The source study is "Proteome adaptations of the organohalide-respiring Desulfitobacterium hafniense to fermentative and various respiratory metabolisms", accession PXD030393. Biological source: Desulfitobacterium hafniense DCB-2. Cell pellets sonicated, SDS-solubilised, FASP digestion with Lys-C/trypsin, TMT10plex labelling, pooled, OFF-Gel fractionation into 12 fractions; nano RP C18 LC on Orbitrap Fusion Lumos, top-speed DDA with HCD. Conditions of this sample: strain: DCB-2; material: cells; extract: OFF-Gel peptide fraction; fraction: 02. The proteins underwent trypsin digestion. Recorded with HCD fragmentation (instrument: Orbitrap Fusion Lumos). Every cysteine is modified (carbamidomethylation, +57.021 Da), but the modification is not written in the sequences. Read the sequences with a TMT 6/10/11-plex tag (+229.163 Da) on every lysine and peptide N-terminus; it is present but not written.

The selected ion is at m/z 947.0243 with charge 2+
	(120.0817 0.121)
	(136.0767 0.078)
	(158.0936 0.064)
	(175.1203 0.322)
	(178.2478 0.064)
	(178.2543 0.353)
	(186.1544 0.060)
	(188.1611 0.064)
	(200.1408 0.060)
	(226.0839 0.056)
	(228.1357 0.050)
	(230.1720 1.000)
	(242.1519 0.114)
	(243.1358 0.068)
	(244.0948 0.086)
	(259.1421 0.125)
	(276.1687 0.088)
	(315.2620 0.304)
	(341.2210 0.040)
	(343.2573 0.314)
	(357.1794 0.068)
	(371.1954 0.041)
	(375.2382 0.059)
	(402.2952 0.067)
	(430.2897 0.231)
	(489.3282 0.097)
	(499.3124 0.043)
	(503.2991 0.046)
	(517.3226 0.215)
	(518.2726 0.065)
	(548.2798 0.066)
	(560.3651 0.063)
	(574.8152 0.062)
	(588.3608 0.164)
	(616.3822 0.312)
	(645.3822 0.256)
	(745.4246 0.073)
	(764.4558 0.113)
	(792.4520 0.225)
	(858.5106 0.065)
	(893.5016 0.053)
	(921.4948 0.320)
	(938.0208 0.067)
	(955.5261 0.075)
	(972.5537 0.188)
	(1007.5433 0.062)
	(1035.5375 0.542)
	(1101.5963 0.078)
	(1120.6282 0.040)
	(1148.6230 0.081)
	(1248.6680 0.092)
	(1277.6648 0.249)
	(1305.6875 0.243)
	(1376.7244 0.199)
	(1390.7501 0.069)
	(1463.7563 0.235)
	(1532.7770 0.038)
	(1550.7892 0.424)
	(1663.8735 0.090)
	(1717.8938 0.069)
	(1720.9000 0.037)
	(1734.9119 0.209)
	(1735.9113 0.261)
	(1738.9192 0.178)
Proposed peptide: LSSAGFENIELQVTR
Probability: 0.99
Formula: C80[13C]4H138N21[15N]O27
Calculated monoisotopic mass: 1892.0206 Da
Mass error: +7.1 ppm
Share of listed intensity explained: 83%
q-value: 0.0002
Protein: Arsenite methyltransferase (Dhaf_1201, B8G144)
Location: 217-231
Annotation: 175.12 y1+; 276.17 y2+; 375.24 y3+; 503.30 y4+; 616.38 y5+; 745.42 y6+; 858.51 y7+; 972.55 y8+; 1101.60 y9+; 1248.67 y10+; 1305.69 y11+; 1376.72 y12+; 1463.76 y13+; 1550.79 y14+; 343.26 b1+; 430.29 b2+; 517.32 b3+; 588.36 b4+; 645.38 b5+; 792.45 b6+; 921.49 b7+; 1035.54 b8+; 1148.62 b9+; 1277.66 b10+; 1390.75 b11+; 158.09 y1-NH3+; 259.14 y2-NH3+; 955.53 y8-NH3+; 1532.78 y14-H2O+; 499.31 b3-H2O+; 315.26 a1+; 402.30 a2+; 489.33 a3+; 560.37 a4+; 764.46 a6+; 893.50 a7+; 1007.54 a8+; 1120.63 a9+; 938.02 precursor-H2O++; 200.14 NI-CO internal; 226.08 EN-H2O internal; 228.14 NI internal; 242.15 LQ internal; 243.14 IE internal; 244.09 EN internal; 341.22 LQV internal; 357.18 ENI internal; 371.20 ELQ internal; 120.08 imm. F; 230.17 cleaved tag